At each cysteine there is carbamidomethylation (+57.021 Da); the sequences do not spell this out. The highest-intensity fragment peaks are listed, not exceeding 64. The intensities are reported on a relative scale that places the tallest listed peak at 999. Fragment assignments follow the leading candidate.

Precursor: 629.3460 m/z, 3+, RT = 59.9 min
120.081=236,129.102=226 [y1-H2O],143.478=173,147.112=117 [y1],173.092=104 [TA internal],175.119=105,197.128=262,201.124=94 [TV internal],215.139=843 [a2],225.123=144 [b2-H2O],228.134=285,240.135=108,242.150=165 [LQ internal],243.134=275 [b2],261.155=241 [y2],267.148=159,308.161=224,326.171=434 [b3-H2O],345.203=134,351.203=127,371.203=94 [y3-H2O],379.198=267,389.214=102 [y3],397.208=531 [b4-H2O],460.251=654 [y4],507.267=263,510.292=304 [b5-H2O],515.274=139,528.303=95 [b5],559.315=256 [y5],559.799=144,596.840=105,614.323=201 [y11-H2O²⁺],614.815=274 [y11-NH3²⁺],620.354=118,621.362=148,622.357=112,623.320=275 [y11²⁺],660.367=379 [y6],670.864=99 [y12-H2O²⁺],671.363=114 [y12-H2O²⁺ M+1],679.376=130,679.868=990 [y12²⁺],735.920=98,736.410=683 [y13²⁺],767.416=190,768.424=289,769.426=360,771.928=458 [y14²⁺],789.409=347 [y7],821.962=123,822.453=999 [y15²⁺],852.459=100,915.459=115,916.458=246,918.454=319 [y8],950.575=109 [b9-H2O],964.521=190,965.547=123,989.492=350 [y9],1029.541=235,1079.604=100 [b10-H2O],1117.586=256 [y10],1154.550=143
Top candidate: ELTALLQKAEQ[Deamidated]TVAQNK
Probability correct: 99%
PTMs: deamidation on Q11
Precursor mass error: +0.3 ppm
Matched intensity: 66%
Protein match: Mitotic chromosome and X-chromosome-associated protein mix-1 (mix-1, Q09591)
Observed mass: 1885.016 Da
Residues the ladder does not order: E1-L2

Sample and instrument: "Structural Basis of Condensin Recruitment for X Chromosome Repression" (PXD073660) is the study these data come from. The sample was taken from Caenorhabditis elegans. Conditions of this sample: treatment: BS3 cross-linking; dose: 0.5 mM BS3; extract: in-gel trypsin digest of cross-linked bands. Digestion enzyme: trypsin. The instrument was Orbitrap Ascend.